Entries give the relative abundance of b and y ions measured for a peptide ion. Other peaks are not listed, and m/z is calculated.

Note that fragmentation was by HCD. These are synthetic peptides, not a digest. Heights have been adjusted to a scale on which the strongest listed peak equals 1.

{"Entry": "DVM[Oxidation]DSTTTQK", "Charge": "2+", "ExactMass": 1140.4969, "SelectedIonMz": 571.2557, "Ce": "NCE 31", "msms": [[780.373,1.00,"y7+"],[215.103,0.93,"b2+"],[477.267,0.83,"y4+"],[147.113,0.65,"y1+"],[927.409,0.44,"y8+"],[275.171,0.34,"y2+"],[665.346,0.32,"y6+"],[376.219,0.28,"y3+"],[578.314,0.16,"y5+"],[362.138,0.14,"b3+"],[333.177,0.07,"y6++"],[564.197,0.06,"b5+"]]}

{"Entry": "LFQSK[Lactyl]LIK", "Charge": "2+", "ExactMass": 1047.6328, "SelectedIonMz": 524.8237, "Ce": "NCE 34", "msms": [[788.488,1.00,"y6+"],[660.429,0.69,"y5+"],[935.556,0.50,"y7+"],[147.113,0.25,"y1+"],[261.160,0.20,"b2+"],[260.197,0.18,"y2+"],[373.281,0.18,"y3+"],[573.397,0.13,"y4+"],[389.218,0.03,"b3+"],[468.282,0.02,"y7++"],[676.366,0.02,"b5+"]]}

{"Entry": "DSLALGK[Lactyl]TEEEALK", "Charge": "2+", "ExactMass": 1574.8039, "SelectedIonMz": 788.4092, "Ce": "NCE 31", "msms": [[1076.547,1.00,"y9+"],[1189.631,0.32,"y10+"],[1019.526,0.26,"y8+"],[387.187,0.19,"b4+"],[595.319,0.06,"y10++"],[500.271,0.05,"b5+"],[538.777,0.04,"y9++"],[147.113,0.03,"y1+"],[557.293,0.02,"b6+"],[589.319,0.02,"y5+"],[316.150,0.01,"b3+"],[460.277,0.01,"y4+"],[260.197,0.01,"y2+"],[510.266,0.01,"y8++"],[494.253,0.01,"b9++"],[1460.784,0.01,"y13+"],[1116.542,0.01,"b10+"],[1316.622,0.01,"b12+"],[730.896,0.01,"y13++"],[331.234,0.01,"y3+"],[718.362,0.01,"y6+"]]}

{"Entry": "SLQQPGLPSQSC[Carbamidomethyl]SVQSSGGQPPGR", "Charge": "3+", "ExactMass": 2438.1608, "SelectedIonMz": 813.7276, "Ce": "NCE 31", "msms": [[426.246,1.00,"y4+"],[329.182,0.29,"b3+"],[842.411,0.28,"y9+"],[668.347,0.28,"y7+"],[970.470,0.26,"y10+"],[755.379,0.24,"y8+"],[724.399,0.18,"b7+"],[858.392,0.12,"y17++"],[175.119,0.11,"y1+"],[1069.538,0.08,"y11+"],[201.123,0.07,"b2+"],[611.315,0.07,"b6+"],[611.326,0.07,"y6+"],[457.241,0.07,"b4+"],[991.971,0.06,"y20++"],[1316.601,0.04,"y13+"],[1469.705,0.04,"b14+"],[914.934,0.04,"y18++"],[943.445,0.04,"y19++"],[554.305,0.03,"y5+"],[421.709,0.03,"y9++"],[213.627,0.02,"y4++"],[1403.633,0.02,"y14+"],[485.739,0.02,"y10++"],[232.140,0.01,"y2+"],[1156.571,0.01,"y12+"],[1715.777,0.01,"y17+"],[908.484,0.01,"b9+"]]}

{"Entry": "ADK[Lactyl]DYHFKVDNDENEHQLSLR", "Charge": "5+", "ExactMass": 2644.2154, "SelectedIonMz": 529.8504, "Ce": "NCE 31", "msms": [[488.319,1.00,"y4+"],[502.214,0.95,"b4+"],[377.222,0.78,"y6++"],[616.378,0.65,"y5+"],[620.799,0.50,"y10++"],[375.235,0.50,"y3+"],[175.119,0.47,"y1+"],[753.686,0.43,"y18+++"],[498.765,0.41,"y8++"],[735.334,0.40,"y12++"],[187.071,0.39,"b2+"],[660.989,0.37,"y16+++"],[784.869,0.37,"y13++"],[677.821,0.33,"y11++"],[615.303,0.29,"y15+++"],[387.187,0.25,"b3+"],[753.437,0.24,"y6+"],[563.286,0.23,"y9++"],[646.301,0.22,"b10++"],[703.323,0.20,"b11++"],[824.375,0.18,"b20+++"],[760.836,0.17,"b12++"],[715.343,0.17,"y17+++"],[588.588,0.12,"b14+++"],[288.203,0.10,"y2+"],[523.581,0.09,"y13+++"],[820.391,0.08,"y19+++"],[922.450,0.06,"y15++"],[452.216,0.06,"y11+++"],[539.254,0.06,"b8++"],[507.560,0.06,"b12+++"],[882.479,0.05,"y7+"],[848.916,0.04,"y14++"],[401.672,0.04,"b6++"],[1125.565,0.03,"y9+"],[441.743,0.03,"y7++"],[996.522,0.03,"y8+"],[949.405,0.02,"b7+"],[1077.500,0.01,"b8+"],[665.278,0.01,"b5+"]]}

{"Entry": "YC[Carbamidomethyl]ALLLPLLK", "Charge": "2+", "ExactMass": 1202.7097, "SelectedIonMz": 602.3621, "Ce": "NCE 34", "msms": [[470.334,1.00,"y4+"],[880.623,0.45,"y8+"],[324.101,0.35,"b2+"],[696.502,0.26,"y6+"],[395.138,0.25,"b3+"],[809.586,0.24,"y7+"],[583.418,0.22,"y5+"],[260.197,0.16,"y2+"],[1040.654,0.09,"y9+"],[147.113,0.08,"y1+"],[508.222,0.04,"b4+"],[373.281,0.04,"y3+"]]}